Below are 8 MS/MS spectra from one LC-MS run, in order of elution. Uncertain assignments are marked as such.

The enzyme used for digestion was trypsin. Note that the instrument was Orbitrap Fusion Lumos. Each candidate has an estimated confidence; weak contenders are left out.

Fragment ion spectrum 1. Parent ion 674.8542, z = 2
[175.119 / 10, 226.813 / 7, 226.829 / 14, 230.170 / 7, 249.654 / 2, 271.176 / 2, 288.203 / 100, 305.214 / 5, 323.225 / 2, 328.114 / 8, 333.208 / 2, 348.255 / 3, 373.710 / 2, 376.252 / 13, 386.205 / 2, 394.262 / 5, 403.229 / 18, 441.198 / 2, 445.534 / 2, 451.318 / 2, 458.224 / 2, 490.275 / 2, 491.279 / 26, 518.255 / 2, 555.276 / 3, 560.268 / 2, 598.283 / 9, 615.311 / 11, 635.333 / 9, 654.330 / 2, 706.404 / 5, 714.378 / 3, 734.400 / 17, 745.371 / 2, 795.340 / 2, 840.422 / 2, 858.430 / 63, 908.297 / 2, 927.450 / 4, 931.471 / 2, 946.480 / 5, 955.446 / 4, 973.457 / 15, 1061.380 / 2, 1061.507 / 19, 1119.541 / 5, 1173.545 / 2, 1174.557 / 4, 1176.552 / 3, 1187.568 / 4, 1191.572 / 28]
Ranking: {"[+304.2071]-AN[+0.9840]GSVPDDLR": "99%"}
Precursor mass error: -1.2 ppm
Cleavages seen: 8 of 9
Stretches of unproven order: G3-S4
Matched peaks: 288.203 [y2] | 858.430 [y8] | 491.279 [b2] | 1061.507 [b8] | 403.229 [y3] | 734.400 [b5] | 973.457 [y9] | 376.252 [b1] | 615.311 [y5] | 175.119 [y1] | 598.283 [y5-NH3] | 635.333 [b4] | 328.114 [internal-PDD] | 946.480 [b7] | 706.404 [a5] | 305.214 [cleaved tag] | 955.446 [y9-H2O] | 348.255 [a1] | 714.378 [y6] | 840.422 [y8-H2O] | 441.198 [internal-PDDL] | 518.255 [y4] | 271.176 [y2-NH3] | 386.205 [y3-NH3]

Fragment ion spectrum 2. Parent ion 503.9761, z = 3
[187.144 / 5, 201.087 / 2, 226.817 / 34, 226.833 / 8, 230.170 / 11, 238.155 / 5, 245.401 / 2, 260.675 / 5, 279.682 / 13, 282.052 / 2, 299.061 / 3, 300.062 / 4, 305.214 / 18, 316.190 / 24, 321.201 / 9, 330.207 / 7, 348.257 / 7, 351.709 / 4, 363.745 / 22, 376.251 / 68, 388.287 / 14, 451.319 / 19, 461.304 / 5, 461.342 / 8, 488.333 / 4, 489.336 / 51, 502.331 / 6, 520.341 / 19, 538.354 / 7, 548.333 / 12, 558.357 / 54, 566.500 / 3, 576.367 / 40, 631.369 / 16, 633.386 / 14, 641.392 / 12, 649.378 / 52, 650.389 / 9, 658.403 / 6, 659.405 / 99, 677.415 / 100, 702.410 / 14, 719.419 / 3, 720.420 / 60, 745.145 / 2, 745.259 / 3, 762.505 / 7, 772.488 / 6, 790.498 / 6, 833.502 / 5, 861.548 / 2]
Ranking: {"[+304.2071]-AISTIAES[-18.0106]K[+304.2071]": "90%"}
Precursor mass error: +0.4 ppm
Cleavages seen: 8 of 8
Stretches of unproven order: none
Matched peaks: 677.415 [b4] | 659.405 [b4-H2O] | 376.251 [b1] | 720.420 [y4] | 558.357 [b3-H2O] | 649.378 [y3] | 489.336 [b2] | 576.367 [b3] | 316.190 [y3-H2O++] | 451.319 [y1] | 520.341 [y2] | 305.214 [cleaved tag] | 631.369 [y3-H2O] | 702.410 [y4-H2O] | 461.342 [a2] | 348.257 [a1] | 762.505 [a5] | 790.498 [b5] | 502.331 [y2-H2O] | 772.488 [b5-H2O] | 833.502 [y5] | 260.675 [y2++] | 351.709 [y4-H2O++] | 201.087 [internal-AE]

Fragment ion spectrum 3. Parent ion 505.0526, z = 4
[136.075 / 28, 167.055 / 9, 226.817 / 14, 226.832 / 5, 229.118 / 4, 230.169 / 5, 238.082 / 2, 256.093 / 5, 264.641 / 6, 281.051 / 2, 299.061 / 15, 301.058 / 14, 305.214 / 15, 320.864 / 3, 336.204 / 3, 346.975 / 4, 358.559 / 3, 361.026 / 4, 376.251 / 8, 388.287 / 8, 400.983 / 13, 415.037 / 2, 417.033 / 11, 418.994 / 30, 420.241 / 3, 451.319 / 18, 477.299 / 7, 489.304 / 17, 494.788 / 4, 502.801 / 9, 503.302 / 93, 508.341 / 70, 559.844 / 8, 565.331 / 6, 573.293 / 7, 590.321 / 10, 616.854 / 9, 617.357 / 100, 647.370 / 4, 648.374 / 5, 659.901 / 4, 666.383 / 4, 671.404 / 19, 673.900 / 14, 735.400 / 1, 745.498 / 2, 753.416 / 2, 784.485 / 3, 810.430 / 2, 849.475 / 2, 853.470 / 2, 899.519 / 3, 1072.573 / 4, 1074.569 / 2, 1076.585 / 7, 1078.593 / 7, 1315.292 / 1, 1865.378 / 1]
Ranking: {"[+304.2071]-D[-18.0106]GNK[+304.2071]LDLYGK[+304.2071]": "50%"}
Matched peaks: 617.357 [b6++] | 503.302 [b4++] | 508.341 [y2] | 136.075 [Y immonium] | 671.404 [y3] | 451.319 [y1] | 305.214 [cleaved tag] | 673.900 [b7++] | 559.844 [b5++] | 573.293 [b3] | 494.788 [b4-NH3++] | 229.118 [internal-LD] | 336.204 [y3++] | 899.519 [y5] | 784.485 [y4]

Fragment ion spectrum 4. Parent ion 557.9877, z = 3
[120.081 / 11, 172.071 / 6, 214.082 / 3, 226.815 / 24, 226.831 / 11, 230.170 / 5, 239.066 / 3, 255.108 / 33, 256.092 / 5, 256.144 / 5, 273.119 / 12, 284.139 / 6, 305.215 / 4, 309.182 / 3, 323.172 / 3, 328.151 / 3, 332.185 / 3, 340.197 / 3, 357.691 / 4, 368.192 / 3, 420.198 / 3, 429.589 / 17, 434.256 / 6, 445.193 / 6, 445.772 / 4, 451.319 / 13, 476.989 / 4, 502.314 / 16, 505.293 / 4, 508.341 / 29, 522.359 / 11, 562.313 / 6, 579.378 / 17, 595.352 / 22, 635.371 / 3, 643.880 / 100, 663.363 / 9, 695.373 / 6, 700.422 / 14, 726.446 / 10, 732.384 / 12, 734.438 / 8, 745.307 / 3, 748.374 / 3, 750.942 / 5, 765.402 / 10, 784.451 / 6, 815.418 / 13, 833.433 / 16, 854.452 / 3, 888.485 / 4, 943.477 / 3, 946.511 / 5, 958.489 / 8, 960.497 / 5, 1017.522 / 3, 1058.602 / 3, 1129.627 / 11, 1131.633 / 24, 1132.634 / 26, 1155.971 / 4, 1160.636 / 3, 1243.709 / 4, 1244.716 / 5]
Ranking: {"NGTLPWLRPDAK[+304.2071]": "99%"}
Precursor mass error: -1.0 ppm
Cleavages seen: 9 of 11
Stretches of unproven order: N1-G2, P9-D10
Matched peaks: 643.880 [y8++] | 255.108 [b3-H2O] | 595.352 [y7++] | 502.314 [y6++] | 700.422 [y9++] | 451.319 [y1] | 273.119 [b3] | 522.359 [y2] | 765.402 [internal-PWLRPD] | 734.438 [y4] | 284.139 [internal-PW] | 172.071 [b2] | 750.942 [y10++] | 256.144 [internal-PW-CO] | 256.092 [b3-NH3] | 305.215 [cleaved tag] | 445.772 [y5++] | 368.192 [b4-H2O] | 635.371 [y8-NH3++]

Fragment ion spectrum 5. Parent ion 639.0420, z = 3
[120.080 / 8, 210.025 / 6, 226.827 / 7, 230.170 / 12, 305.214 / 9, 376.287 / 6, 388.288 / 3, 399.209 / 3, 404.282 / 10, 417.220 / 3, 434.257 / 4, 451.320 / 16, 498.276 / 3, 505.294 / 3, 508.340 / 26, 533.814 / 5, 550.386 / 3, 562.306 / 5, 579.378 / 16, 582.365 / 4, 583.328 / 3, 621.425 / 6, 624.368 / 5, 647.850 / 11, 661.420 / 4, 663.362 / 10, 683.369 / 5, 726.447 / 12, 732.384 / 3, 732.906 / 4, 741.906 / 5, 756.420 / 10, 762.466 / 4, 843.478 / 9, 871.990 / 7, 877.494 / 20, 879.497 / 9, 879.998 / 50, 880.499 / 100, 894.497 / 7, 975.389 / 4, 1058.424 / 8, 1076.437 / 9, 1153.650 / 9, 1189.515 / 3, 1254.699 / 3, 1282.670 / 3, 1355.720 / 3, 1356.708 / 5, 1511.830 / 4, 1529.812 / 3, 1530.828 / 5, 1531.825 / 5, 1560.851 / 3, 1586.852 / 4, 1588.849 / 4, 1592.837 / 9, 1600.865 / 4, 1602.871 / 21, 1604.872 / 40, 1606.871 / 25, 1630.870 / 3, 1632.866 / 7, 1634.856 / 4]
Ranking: {"[+304.2071]-VGTVTPNVAEAVK[+304.2071] with a sodium ion in place of a proton (+21.982 Da); the site is not settled": "40%"}
Matched peaks: 451.320 [y1] | 404.282 [b1] | 756.420 [y12++] | 843.478 [y5] | 1153.650 [y8] | 305.214 [cleaved tag] | 621.425 [y3] | 376.287 [a1] | 762.466 [b5] | 1511.830 [y12] | 661.420 [b4] | 1254.699 [y9] | 550.386 [y2]

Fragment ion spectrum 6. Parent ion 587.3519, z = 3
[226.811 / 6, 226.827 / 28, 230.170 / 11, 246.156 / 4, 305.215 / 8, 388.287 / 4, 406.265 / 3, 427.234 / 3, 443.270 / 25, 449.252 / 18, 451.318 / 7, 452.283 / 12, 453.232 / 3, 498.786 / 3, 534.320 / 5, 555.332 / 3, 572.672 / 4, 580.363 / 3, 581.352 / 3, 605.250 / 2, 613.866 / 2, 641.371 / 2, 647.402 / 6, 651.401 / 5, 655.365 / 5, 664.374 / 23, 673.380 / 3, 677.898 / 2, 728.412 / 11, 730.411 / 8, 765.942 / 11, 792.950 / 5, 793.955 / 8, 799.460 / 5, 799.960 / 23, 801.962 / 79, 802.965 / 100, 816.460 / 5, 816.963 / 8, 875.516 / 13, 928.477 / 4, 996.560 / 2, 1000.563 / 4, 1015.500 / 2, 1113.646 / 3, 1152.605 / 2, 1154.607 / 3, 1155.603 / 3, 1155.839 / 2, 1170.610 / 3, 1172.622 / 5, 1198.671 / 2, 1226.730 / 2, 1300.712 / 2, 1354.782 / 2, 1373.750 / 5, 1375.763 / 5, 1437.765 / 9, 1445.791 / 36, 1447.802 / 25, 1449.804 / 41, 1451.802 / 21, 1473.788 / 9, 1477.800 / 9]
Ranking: unidentified

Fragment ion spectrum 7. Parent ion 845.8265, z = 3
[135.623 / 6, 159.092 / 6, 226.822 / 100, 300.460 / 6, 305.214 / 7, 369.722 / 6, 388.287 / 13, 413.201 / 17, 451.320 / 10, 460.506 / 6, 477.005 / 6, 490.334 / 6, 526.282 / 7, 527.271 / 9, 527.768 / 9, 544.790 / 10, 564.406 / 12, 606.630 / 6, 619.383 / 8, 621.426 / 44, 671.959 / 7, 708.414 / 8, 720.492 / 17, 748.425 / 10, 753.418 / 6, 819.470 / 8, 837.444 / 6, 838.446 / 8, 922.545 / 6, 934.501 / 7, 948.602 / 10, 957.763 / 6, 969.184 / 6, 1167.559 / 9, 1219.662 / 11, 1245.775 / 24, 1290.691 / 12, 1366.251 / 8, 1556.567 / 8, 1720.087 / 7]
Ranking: {"WK[+304.2071]EGEATLAPSLDLVGK[+304.2071]I": "99%"}
Precursor mass error: -1.1 ppm
Cleavages seen: 9 of 17
Stretches of unproven order: W1-K2, G4-E5, A6-L8, P10-L12, D13-L14, K17-I18
Matched peaks: 621.426 [y3] | 1245.775 [y9] | 413.201 [internal-PSLD] | 720.492 [y4] | 564.406 [y2] | 1290.691 [b9] | 1219.662 [b8] | 948.602 [y6] | 544.790 [b7-H2O++] | 748.425 [b3] | 619.383 [b2] | 305.214 [cleaved tag] | 934.501 [b5] | 526.282 [internal-PSLDL] | 159.092 [W immonium]

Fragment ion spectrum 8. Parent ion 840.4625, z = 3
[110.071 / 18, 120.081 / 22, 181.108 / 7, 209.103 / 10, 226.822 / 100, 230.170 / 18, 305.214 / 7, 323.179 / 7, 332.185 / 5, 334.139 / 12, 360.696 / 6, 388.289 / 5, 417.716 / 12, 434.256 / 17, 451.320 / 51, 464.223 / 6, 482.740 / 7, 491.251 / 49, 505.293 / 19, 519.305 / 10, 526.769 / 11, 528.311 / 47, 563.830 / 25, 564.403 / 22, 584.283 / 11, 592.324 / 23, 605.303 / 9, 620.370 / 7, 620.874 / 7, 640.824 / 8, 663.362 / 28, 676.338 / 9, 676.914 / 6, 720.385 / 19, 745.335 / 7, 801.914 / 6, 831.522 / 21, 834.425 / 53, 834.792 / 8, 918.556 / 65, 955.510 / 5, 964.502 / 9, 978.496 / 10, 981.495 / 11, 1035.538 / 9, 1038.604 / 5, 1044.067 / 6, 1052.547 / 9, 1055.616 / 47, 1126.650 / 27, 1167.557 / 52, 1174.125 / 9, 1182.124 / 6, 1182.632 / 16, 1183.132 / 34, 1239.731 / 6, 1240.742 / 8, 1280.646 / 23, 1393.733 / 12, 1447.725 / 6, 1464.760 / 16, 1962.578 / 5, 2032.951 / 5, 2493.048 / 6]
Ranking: {"[+304.2071]-EASAGNFADLLAHSD[-18.0106]GLIK[+304.2071]": "85%"}
Precursor mass error: -0.8 ppm
Cleavages seen: 15 of 18
Stretches of unproven order: A8-D9, D15-L17
Matched peaks: 918.556 [y6] | 834.425 [b6] | 1167.557 [b9] | 451.320 [y1] | 1055.616 [y7] | 528.311 [y7++] | 663.362 [b4] | 1126.650 [y8] | 563.830 [y8++] | 592.324 [b3] | 1280.646 [b10] | 120.081 [F immonium] | 564.403 [y2] | 831.522 [y5] | 720.385 [b5] | 505.293 [b2] | 110.071 [H immonium] | 434.256 [b1] | 1464.760 [b12] | 1393.733 [b11] | 334.139 [internal-FAD] | 981.495 [b7] | 519.305 [y7-H2O++] | 209.103 [internal-AH] | 978.496 [b17++] | 1240.742 [y9 iso1] | 834.792 [precursor-NH3+++] | 620.874 [y9++ iso1] | 305.214 [cleaved tag] | 620.370 [y9++] | 181.108 [internal-AH-CO] | 1447.725 [b12-NH3] | 676.914 [y10++] | 1239.731 [y9]